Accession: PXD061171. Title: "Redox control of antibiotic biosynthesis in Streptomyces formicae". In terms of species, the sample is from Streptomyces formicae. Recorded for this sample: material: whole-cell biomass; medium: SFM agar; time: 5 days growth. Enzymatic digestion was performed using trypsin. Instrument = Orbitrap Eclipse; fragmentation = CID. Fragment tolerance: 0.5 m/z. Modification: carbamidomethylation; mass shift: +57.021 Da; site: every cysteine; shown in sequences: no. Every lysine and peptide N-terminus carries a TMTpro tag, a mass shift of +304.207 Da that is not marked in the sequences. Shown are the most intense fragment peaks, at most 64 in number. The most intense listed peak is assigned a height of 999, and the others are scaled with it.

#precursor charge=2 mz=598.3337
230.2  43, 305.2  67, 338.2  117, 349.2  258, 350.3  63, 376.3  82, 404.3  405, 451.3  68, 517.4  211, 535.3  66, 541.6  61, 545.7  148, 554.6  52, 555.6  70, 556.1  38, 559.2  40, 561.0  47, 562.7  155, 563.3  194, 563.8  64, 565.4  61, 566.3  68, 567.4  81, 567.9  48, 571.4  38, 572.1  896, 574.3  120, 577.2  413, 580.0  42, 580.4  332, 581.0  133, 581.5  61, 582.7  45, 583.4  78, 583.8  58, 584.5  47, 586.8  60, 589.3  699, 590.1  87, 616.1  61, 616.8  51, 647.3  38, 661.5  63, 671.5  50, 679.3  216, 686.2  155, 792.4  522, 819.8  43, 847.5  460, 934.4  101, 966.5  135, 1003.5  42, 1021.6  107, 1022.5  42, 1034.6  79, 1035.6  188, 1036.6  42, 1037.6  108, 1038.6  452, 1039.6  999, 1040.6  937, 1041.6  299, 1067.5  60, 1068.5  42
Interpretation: VLGSGESSR [0.99]
PTMs: only the fixed ones | Formula: C43[13C]7H87N13[15N]2O18 | Calculated mass: 1194.6529 Da | Mass error: -0.0 ppm | Cleavages seen: 7 of 8 | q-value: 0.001 | Measured neutral mass: 1194.653 Da
Fragment annotation:
y3+ 349.2
y5+ 535.3
y7+ 679.3
y8+ 792.4
b1+ 404.3
b2+ 517.4
b3+ 574.3
b4+ 661.5
b6+ 847.5
b7+ 934.4
b8+ 1021.6
b8-H2O+ 1003.5
a1+ 376.3
precursor-H2O++ 589.3
y3+ isotope 350.3
b8+ isotope 1022.5